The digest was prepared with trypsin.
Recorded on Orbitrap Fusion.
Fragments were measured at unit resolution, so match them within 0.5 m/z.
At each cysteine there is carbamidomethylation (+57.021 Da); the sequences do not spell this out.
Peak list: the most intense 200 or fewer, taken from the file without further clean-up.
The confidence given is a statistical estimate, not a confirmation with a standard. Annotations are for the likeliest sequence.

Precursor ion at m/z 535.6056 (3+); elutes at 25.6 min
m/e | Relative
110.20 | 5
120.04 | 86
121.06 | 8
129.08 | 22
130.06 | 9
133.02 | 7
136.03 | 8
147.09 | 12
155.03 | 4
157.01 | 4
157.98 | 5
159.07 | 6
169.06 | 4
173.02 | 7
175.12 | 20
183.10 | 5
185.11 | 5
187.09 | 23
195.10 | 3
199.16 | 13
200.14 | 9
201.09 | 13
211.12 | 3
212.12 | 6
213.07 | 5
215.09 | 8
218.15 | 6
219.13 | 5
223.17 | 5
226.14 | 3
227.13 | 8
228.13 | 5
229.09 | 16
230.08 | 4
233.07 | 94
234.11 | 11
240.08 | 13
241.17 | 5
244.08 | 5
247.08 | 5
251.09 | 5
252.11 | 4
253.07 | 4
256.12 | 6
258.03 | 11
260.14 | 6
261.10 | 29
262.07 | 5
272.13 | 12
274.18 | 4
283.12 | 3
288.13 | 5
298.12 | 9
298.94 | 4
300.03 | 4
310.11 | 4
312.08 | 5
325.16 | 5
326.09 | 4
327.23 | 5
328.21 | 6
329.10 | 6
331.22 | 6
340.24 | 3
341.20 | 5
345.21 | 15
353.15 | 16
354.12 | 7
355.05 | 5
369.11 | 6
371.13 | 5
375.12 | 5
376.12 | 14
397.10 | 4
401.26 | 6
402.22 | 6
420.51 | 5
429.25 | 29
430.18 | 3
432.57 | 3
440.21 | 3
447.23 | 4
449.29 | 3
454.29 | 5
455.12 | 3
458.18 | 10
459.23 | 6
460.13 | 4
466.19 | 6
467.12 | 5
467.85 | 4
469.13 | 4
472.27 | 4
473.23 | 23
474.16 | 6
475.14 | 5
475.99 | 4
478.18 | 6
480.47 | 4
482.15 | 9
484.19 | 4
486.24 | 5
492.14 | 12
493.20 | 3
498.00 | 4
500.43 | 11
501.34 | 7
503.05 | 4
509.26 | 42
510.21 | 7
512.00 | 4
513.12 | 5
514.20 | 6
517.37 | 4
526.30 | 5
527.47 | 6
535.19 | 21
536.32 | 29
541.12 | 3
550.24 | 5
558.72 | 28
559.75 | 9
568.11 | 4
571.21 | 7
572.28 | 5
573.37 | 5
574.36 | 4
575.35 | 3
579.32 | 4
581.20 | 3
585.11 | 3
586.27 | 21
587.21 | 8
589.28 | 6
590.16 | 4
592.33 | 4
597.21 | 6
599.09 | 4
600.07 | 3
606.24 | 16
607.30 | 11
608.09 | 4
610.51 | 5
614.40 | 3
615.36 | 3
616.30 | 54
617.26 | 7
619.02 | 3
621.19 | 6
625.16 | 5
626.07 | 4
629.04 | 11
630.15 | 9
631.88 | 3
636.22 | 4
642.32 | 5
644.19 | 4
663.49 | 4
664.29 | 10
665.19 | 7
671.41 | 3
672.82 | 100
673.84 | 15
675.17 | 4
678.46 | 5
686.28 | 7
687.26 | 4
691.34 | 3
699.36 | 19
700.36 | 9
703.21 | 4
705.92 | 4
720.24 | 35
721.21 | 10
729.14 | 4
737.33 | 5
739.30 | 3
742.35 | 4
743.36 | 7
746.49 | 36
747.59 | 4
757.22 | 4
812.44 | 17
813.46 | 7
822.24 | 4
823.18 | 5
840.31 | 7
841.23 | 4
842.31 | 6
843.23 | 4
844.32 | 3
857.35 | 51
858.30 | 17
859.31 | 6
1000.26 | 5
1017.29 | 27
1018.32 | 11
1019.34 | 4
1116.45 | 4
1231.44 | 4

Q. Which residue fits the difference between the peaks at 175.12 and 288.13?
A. The gap equals 113.01 and corresponds to leucine or isoleucine (L/I), which has a residue mass of 113.08.

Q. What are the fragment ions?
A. y1 +R (175.12); y2 +I (288.13); y3 +G (345.21); y4 +F (492.14); y5 +N (606.24); y6 +N (720.24); y7 +H (857.35); y7^2 (429.25); y8 +C (1017.29); y8^2 (509.26); y9 +V (1116.45); y9^2 (558.72); y10 +D (1231.44); y10^2 (616.30); y11^2 +L (672.82); y12^2 +F (746.49); b2 +LF (261.10); b8^2 (500.43); a2 (233.07); F immonium (120.04); y4 M+1 (493.20); y6 M+1 (721.21); y7 M+1 (858.30); y8 M+1 (1018.32)

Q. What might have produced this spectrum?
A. LFLDVCHNNFGIR (confidence 99%)

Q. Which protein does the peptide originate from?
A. Protein vav (Vav, Q9NHV9, Drosophila melanogaster), residues 94 to 106.